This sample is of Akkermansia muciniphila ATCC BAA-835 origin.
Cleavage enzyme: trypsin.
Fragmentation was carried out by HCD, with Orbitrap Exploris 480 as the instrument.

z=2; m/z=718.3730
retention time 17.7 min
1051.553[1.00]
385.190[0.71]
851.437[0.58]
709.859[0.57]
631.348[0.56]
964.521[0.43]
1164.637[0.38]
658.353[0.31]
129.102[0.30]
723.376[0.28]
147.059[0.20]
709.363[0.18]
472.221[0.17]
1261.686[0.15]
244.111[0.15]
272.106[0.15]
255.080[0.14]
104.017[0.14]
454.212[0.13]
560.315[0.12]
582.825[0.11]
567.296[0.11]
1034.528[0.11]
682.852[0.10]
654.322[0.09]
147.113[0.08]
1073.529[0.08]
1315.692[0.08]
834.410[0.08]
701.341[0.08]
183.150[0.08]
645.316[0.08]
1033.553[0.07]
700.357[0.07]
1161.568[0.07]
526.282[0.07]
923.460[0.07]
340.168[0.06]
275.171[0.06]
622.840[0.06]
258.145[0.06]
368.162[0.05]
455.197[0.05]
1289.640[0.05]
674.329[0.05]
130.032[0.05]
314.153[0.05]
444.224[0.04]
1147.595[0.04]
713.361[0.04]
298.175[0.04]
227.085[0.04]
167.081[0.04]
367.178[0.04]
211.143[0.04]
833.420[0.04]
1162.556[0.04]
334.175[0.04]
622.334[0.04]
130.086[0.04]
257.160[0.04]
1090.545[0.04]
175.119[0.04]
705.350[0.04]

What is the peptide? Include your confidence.
C(+71.04)PLSIQYREQK
Match confidence: fairly confident

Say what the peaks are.
147.11 = y1, 275.17 = y2, 560.32 = y4, 723.38 = y5, 851.44 = y6, 964.52 = y7, 1051.55 = y8, 526.28 = y8^2, 1164.64 = y9, 582.83 = y9^2, 1261.69 = y10, 631.35 = y10^2, 272.11 = b2, 385.19 = b3, 472.22 = b4, 713.36 = b6, 1161.57 = b9, 1289.64 = b10, 645.32 = b10^2, 129.10 = y1-H2O, 130.09 = y1-NH3, 257.16 = y2-H2O, 258.15 = y2-NH3, 833.42 = y6-H2O, 834.41 = y6-NH3, 1034.53 = y8-NH3, 622.84 = y10-NH3^2, 367.18 = b3-H2O, 454.21 = b4-H2O, 567.30 = b5-H2O, 147.06 = a1, 244.11 = a2, 444.22 = a4, 709.36 = p-H2O^2, 709.86 = p-NH3^2, 183.15 = int. PL-CO, 211.14 = int. PL, 298.18 = int. PLS

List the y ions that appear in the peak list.
y1, y2, y4, y5, y6, y7, y8, y9 and y10.

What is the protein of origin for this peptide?
beta-N-acetylhexosaminidase (Amuc_2019, B2UP58), residues 301 to 311.

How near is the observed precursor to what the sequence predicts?
Using the theoretical m/z of 718.3717, one obtains an error of +1.7 ppm.

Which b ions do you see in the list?
b2, b3, b4, b6, b9 and b10.